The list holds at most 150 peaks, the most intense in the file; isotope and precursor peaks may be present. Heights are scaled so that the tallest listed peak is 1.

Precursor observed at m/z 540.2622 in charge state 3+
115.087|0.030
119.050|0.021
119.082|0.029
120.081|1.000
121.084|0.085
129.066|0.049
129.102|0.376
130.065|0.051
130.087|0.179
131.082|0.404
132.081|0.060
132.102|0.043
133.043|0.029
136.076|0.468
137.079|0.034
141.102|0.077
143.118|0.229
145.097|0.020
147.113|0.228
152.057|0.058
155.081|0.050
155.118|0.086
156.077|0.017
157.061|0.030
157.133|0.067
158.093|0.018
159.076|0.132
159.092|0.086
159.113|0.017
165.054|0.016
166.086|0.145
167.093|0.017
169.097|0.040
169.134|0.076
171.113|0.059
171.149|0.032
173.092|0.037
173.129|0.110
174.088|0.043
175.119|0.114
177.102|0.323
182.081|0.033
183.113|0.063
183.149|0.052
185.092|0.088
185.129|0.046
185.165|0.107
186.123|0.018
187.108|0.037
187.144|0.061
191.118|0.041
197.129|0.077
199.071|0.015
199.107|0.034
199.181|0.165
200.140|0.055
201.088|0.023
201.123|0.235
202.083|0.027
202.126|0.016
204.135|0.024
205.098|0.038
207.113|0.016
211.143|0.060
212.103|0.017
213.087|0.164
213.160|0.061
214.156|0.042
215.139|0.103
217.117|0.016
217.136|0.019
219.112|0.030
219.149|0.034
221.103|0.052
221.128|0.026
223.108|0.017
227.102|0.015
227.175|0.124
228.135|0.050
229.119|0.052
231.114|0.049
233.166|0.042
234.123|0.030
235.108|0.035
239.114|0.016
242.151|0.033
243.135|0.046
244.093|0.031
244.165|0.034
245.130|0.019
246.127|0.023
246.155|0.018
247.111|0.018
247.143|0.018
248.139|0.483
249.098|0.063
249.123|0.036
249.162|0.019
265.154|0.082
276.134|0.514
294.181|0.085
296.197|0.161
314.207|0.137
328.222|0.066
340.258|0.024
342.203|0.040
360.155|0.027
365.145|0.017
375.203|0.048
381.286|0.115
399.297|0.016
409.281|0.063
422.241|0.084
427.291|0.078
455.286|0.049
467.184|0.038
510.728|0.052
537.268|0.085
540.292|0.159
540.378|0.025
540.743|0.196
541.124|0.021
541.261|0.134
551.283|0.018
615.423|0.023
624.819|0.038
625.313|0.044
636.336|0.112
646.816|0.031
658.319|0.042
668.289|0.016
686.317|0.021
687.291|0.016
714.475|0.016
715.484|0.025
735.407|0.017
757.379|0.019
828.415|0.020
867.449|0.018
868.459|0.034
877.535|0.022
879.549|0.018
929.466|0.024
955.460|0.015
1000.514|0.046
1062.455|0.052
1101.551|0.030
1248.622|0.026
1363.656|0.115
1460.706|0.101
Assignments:
y1 +K	147.113
y2 +F	294.181
y3(2+) +A	183.113
y4 +G	422.241
y6 +VD(+21.98)	658.319
y7 +V	757.379
y8 +A	828.415
y9 +T	929.466
y10 +A	1000.514
y11 +T	1101.551
y11(2+)	551.283
y12 +F	1248.622
y12(2+)	624.819
y13 +D	1363.656
y14 +P	1460.706
b2 +SA	159.076
y1-H2O	129.102
y1-NH3	130.087
a2	131.082
a3	228.135
internal GAF	276.134
internal PDF	360.155
internal VD(+21.98)GA	365.145
imm. F	120.081
imm. F+i	121.084
Hits:
* SAPDFTATAVVDGAFK with a sodium ion in place of a proton (+21.982 Da); the site is not settled	75%

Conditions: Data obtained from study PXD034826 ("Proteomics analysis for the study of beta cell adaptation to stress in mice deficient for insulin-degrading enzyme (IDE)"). Biological source: Mus musculus. For digestion, trypsin was used. MS/MS acquired on timsTOF. Peaks come from MaxQuant's processed lists, in which most multiply charged fragments are given as 1+.